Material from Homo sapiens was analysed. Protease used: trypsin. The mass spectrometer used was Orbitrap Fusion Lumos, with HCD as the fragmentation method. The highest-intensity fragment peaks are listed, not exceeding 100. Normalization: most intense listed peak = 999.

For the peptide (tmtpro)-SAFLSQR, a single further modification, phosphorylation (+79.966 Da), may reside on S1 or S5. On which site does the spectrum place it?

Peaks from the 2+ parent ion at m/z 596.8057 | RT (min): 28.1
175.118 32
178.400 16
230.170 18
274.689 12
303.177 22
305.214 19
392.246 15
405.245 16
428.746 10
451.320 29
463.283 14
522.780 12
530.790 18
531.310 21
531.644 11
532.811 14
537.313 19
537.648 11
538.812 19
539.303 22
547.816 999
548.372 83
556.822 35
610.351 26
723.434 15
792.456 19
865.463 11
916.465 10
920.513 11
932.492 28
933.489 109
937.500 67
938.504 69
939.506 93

Judged by b1 at 392.246, b3 at 610.351 and b4 at 723.434, the fit is to S5 and not to S1. The modification resides on S5; written in full, (tmtpro)-SAFLS(ph)QR.

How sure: 0.99
Ions assigned: 175.118 [y1], 303.177 [y2], 305.214 [intact tag], 392.246 [b1], 463.283 [b2], 547.816 [parent-H3PO4²⁺], 610.351 [b3], 723.434 [b4], 792.456 [b5-H3PO4], 920.513 [b6-H3PO4]